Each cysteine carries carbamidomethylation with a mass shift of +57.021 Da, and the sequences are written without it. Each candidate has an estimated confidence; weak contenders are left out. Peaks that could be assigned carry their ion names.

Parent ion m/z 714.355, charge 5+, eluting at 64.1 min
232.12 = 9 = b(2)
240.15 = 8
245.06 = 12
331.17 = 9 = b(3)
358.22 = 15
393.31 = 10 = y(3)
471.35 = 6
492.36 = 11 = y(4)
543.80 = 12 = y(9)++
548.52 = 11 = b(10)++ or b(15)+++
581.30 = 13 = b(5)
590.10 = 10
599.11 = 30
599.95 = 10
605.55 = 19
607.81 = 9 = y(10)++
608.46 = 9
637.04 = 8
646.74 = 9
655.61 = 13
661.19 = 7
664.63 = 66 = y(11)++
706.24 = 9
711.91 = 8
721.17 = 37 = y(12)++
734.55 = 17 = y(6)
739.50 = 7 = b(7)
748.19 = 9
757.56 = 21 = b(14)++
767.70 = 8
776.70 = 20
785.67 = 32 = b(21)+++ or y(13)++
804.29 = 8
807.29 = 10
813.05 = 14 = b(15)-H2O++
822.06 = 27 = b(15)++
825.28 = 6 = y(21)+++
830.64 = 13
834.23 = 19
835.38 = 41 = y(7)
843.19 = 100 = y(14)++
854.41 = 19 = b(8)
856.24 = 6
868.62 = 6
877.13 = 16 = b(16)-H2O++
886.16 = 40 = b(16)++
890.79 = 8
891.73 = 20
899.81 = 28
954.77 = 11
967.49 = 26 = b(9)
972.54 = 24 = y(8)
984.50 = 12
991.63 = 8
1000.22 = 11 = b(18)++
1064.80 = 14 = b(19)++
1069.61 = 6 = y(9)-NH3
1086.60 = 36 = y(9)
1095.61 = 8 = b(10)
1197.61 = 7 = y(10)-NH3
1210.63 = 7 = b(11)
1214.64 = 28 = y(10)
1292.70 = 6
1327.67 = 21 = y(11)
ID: ACVIHGTDLKDMTAEQIDEILQNHTEIVFAR 0.99
Elemental formula: C153H247N43O51S2 | Calculated mass: 3566.7498 Da | Bonds covered: 22 of 30 | Residues the ladder does not order: A1-C2, I4-H5, G6-T7, M12-A14, E26-I27, F29-R31

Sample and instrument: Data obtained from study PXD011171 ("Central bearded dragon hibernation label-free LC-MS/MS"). The sample was obtained from Pogona vitticeps. Proteins were proteolysed with trypsin. These spectra were measured on Orbitrap Fusion Lumos. Low-resolution MS/MS; allow 0.5 m/z on fragment masses.